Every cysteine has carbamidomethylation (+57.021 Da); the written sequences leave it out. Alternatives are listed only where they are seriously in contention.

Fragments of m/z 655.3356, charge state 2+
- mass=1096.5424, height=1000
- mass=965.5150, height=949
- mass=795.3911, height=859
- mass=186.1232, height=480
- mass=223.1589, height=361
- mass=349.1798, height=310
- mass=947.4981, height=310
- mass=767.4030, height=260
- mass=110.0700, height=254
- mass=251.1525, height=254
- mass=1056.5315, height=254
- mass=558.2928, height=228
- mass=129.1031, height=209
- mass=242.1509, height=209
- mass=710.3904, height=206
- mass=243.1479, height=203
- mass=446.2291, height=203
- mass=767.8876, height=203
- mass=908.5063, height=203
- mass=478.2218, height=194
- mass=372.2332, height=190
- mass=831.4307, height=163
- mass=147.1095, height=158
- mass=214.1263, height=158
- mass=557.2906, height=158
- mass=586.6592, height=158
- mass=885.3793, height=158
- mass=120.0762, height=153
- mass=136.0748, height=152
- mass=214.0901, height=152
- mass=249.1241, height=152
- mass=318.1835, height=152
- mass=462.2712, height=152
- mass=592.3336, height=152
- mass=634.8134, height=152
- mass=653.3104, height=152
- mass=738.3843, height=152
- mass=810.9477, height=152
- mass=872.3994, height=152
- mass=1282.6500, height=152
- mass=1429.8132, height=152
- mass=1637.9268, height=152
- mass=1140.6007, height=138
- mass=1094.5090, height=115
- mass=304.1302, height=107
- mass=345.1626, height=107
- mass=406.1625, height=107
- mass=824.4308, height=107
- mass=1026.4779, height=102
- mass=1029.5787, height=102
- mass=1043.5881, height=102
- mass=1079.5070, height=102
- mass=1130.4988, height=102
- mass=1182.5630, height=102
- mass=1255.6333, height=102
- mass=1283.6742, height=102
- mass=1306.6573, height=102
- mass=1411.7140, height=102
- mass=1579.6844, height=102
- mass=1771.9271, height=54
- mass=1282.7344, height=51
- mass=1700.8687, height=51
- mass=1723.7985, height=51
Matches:
* NVMGIGLFESSR	almost certain
Mods: none
Mass error: +5.4 ppm
Bonds covered: 6 of 11
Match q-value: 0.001
Peaks accounted for: {"a2": 186.1232, "b3": 345.1626, "y3": 349.1798, "y8-NH3(2+)": 446.2291, "y4": 478.2218, "y6": 738.3843, "y7": 795.3911, "y9-H2O": 947.4981, "y9": 965.5150, "y10-NH3": 1079.5070, "y10": 1096.5424}

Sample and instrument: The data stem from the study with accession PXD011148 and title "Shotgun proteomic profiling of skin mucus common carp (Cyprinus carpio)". Taxonomy: Cyprinus carpio. Experimental condition: material: skin mucus; treatment: Ichthyophthirius multifiliis exposure by cohabitation; time: 9 days post-exposure; group: exposed 9 days. The peptides come from proteins digested with trypsin. Mass spectrometer: TripleTOF 5600.